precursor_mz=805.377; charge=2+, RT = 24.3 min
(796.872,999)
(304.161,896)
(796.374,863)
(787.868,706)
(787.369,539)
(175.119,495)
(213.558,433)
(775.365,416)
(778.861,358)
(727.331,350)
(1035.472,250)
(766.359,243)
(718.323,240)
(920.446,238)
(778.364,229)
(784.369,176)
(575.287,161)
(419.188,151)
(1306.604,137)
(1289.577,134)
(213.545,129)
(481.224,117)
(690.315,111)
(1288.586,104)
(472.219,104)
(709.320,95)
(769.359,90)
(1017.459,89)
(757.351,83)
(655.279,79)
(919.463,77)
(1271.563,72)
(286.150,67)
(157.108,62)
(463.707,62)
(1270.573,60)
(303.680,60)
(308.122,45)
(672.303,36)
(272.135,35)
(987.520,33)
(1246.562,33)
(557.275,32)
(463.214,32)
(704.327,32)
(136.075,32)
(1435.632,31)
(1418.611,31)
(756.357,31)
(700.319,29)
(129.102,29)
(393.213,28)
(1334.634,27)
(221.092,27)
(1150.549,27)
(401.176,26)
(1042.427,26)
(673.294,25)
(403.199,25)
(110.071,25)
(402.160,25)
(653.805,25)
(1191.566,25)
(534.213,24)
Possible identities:
* YGSIIDRDDRDER (confidence 0.90)
Modified residues: none | Calculated monoisotopic mass: 1608.7492 Da | Intensity explained: 56% | Bonds covered: 8 of 12 | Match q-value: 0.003 | From protein: RNA-binding protein 5 (RBM5, P52756) | Organism: Homo sapiens | Precursor neutral mass: 1608.739 Da | Order not fixed by the main ion series: Y1-G2, I4-D6, R7-D8
Fragment matches: imm(Y) (136.075), y_1-H2O+ (157.108), y_1+ (175.119), b_2+ (221.092), DR internal (272.135), y_2-H2O+ (286.150), y_2+ (304.161), b_3+ (308.122), y_3-H2O+ (401.176), y_3-NH3+ (402.160), b_4-H2O+ (403.199), y_3+ (419.188), y_7-H2O++ (472.219), y_7++ (481.224), y_4-H2O+ (557.275), y_4+ (575.287), b_11++ (653.805), y_5-H2O+ (672.303), y_5-NH3+ (673.294), y_5+ (690.315), b_12-H2O++ (709.320), b_12++ (718.323), prec-H2O++ (796.374), prec-NH3++ (796.872), b_8+ (920.446), b_9-H2O+ (1017.459), b_9+ (1035.472), b_10+ (1191.566), b_11-H2O+ (1288.586), b_11-NH3+ (1289.577), b_11+ (1306.604), b_12-NH3+ (1418.611), b_12+ (1435.632)

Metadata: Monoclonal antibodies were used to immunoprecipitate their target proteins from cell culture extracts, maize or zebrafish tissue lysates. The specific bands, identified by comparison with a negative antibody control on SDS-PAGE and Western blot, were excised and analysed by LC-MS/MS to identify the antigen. Sample conditions: material: SDS-PAGE gel band of immunoprecipitate; treatment: immunoprecipitation with monoclonal antibody; extract: antibody pull-down, in-gel digest. The peptides result from digestion with trypsin. Ion dissociation was performed by HCD.